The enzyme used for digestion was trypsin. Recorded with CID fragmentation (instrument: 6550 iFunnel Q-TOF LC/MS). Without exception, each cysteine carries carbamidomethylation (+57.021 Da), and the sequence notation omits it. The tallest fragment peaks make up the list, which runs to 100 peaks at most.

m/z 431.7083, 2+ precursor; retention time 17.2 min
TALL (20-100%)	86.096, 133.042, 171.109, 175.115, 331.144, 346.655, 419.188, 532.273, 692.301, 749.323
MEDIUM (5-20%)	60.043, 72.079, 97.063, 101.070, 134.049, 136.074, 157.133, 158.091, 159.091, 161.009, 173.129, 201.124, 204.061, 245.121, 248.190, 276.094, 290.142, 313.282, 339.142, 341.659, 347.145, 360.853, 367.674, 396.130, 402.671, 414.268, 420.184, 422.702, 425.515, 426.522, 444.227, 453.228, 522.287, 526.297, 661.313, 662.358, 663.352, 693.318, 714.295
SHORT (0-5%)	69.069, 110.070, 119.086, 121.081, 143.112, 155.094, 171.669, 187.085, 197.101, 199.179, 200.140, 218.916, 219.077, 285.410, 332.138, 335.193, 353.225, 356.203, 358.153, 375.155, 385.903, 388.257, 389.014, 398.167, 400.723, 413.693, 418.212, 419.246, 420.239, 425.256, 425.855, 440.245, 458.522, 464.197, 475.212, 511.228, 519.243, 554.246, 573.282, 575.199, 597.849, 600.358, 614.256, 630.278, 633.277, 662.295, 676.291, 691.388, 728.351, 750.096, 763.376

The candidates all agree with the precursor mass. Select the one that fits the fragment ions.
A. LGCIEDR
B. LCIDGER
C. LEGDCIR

LGCIEDR, labeled A.

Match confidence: 99%
Peak labels: 290.14 (y2), 419.19 (y3), 532.27 (y4), 692.30 (y5), 346.66 (y5 2+), 749.32 (y6), 331.14 (b3), 444.23 (b4), 158.09 (y1-NH3), 422.70 (precursor-H2O 2+), 86.10 (imm L/I), 133.04 (imm C(cam))